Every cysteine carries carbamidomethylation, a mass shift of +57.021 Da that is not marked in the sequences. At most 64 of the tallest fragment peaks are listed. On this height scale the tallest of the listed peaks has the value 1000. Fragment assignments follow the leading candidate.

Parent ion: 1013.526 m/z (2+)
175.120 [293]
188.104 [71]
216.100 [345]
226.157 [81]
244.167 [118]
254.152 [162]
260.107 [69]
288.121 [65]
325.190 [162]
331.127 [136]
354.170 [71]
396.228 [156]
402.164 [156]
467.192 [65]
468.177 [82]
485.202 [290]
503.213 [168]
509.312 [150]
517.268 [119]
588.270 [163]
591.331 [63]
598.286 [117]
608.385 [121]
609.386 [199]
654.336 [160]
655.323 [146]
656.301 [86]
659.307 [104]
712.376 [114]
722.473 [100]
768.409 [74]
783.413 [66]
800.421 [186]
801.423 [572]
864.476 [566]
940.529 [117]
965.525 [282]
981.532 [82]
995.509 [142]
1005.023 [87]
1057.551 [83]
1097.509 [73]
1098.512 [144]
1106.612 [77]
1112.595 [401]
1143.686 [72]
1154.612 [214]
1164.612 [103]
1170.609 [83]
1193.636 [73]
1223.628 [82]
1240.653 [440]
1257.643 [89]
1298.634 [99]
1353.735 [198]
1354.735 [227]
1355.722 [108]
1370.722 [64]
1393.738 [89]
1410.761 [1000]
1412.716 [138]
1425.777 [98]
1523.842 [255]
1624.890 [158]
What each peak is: 175.120 = y(1) +R; 654.336 = y(5); 864.476 = y(7) +PL; 965.525 = y(8) +T; 1112.595 = y(9) +F; 1240.653 = y(10) +Q; 1353.735 = y(11) +L; 1410.761 = y(12) +G; 1523.842 = y(13) +I; 1624.890 = y(14) +T; 216.100 = b(2) +NT; 331.127 = b(3) +D; 402.164 = b(4) +A; 503.213 = b(5) +T; 1223.628 = y(10)-17; 1393.738 = y(12)-17; 485.202 = b(5)-18; 598.286 = b(6)-18; 188.104 = a(2); 1005.023 = parent-17^2+; 288.121 = TDA internal; 1354.735 = y(11) M+1
Rank 1: NTDATIGLQFTPLHNIDR (99%)
Elemental formula: C88H140N26O29 | Calculated mass: 2025.0280 Da | Share of listed intensity explained: 52% | Backbone bonds with an ion: 12 of 17 | Protein's organism: Bombyx mori | Neutral mass: 2025.037 Da

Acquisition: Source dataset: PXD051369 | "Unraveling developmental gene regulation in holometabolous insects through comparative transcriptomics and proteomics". Sample: Bombyx mori. Experimental condition: material: whole animal; time: egg, freshly laid (white); stage: egg. Peptides were generated by digestion with trypsin. Mass spectrometer Orbitrap Exploris 480, fragmentation HCD.